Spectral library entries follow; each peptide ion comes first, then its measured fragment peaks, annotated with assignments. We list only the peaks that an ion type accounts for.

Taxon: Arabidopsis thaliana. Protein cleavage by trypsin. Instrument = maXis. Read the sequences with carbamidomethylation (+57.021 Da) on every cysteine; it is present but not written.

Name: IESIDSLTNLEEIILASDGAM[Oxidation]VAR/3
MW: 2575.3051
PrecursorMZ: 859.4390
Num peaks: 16
330.163 20 b3
443.246 32 b4
492.263 20 y4
620.317 48 y6
627.303 19 b6-H2O
671.349 28 y7-CH4SO
735.344 79 y7
758.382 56 b7
822.385 100 y8
829.413 33 y9-CH4SO
893.411 95 y9
1006.507 58 y10
1086.568 24 b10
1215.615 23 b11
1344.647 45 b12
1344.660 43 y13-NH3
Probability correct: 99%

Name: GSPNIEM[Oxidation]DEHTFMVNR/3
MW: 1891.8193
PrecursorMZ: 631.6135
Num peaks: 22
289.161 10 y2
325.188 14 int(PNI)
388.230 9 y3
451.227 9 b5-H2O
508.242 17 y8-H2O^2
517.248 14 y8^2
519.272 29 y4
583.596 100 y14^3
639.271 8 y10-H2O^2
648.283 23 y10^2
666.336 61 y5
680.798 7 y11-CH4SO^2
703.799 24 y11-H2O^2
712.802 59 y11^2
716.291 23 int(PNIEM[Oxidation]D)
767.388 60 y6
769.338 37 y12^2
794.367 23 y13-CH4SO^2
817.850 9 y13-NH3^2
826.362 53 y13^2
842.893 12 y14-CH4SO^2
874.890 35 y14^2
Probability correct: 99%